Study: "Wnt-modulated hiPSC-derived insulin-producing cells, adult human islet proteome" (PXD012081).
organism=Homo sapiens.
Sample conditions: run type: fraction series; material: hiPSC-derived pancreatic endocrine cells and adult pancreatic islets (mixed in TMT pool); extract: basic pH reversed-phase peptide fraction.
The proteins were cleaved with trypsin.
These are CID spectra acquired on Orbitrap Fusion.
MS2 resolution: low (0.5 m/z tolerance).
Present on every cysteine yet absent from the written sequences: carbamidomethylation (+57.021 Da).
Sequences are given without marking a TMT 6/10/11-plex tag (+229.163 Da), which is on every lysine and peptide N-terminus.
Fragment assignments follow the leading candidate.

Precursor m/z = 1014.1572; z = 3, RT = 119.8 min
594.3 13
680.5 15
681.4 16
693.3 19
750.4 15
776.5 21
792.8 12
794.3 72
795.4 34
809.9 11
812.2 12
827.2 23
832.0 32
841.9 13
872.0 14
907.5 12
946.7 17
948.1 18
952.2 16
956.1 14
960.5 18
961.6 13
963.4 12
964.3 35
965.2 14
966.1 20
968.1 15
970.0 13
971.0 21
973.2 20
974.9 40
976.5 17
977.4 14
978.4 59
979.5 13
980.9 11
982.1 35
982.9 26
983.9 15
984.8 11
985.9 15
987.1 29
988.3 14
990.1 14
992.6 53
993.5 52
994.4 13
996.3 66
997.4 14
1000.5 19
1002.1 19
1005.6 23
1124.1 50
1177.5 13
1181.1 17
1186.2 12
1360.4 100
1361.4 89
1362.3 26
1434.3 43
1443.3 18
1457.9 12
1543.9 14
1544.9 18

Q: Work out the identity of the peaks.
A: b3 (594.3), b4 (693.3), y12^2+ (792.8), b5 (794.3), b5 M+1 (795.4), b13-H2O^2+ (832.0), b15^2+ (971.0), y15^2+ (978.4), y18^2+ (1124.1), b18^2+ (1181.1), y10 (1360.4), y10 M+1 (1361.4)

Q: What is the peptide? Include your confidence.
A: SYNVTPPPIEESHPYYQEIYNDR
Match confidence: firm, 99%